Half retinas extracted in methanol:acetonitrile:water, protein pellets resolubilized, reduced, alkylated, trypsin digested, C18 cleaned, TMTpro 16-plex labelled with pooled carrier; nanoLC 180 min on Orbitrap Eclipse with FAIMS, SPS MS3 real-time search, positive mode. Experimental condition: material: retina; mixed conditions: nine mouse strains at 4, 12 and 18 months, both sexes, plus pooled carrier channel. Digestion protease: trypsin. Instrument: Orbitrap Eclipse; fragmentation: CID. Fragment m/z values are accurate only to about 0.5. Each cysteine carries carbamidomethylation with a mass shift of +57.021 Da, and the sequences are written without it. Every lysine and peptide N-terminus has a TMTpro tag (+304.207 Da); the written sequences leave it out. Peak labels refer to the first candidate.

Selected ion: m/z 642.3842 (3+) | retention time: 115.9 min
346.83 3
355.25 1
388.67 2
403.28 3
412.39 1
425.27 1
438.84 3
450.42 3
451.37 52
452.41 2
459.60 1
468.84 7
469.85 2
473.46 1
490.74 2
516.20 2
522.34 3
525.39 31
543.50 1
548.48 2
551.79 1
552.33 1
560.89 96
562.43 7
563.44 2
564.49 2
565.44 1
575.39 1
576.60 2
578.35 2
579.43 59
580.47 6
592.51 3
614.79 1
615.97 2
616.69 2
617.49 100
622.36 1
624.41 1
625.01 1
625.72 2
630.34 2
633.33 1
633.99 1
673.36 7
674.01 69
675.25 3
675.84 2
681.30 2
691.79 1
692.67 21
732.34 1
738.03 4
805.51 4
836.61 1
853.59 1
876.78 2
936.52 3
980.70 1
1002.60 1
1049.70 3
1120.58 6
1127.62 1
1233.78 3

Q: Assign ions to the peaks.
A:
y3^2 346.83
y4^2 403.28
y5^2 438.84
y1 451.37
y1 13C 452.41
b5^2 468.84
b6^2 525.39
b7^2 560.89
y2-NH3 562.43
y2-NH3 13C 563.44
y2 579.43
y2 13C 580.47
b8^2 617.49
b9^2 674.01
y3 692.67
b10^2 738.03
b5 936.52
b6 1049.70
b7 1120.58
b8 1233.78

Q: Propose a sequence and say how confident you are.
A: TEQCLLALLQK
Certainty: confident